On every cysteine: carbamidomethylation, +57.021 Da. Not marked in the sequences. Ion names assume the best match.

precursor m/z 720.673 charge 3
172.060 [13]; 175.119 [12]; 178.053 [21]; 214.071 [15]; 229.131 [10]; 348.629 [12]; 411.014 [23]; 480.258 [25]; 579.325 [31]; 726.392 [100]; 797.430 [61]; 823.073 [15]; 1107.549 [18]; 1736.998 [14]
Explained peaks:
| m/z | ion |
|---|---|
| 175.119 | y1 |
| 229.131 | y2-NH3 |
| 480.258 | y4 |
| 579.325 | y5 |
| 726.392 | y6 |
| 797.430 | y7 |
Assignment: GM(ox)SLKDVDNDGNTAFVYAAR - 90%
Monoisotopic mass: 2158.9953 Da | Share of listed intensity explained: 65% | Bonds covered: 5 of 19 | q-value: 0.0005 | From protein: Ankyrin (Fjoh_4067, A5FCJ6) | Neutral mass: 2158.997 Da | Residues whose order the peaks leave open: G1-T13, Y17-A19

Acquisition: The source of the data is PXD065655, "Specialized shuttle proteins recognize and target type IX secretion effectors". The sample was prepared from Flavobacterium johnsoniae. Protein digestion was performed with trypsin. Note that the instrument was Q Exactive Plus. The software merged each recognised isotope cluster into one peak at charge 1.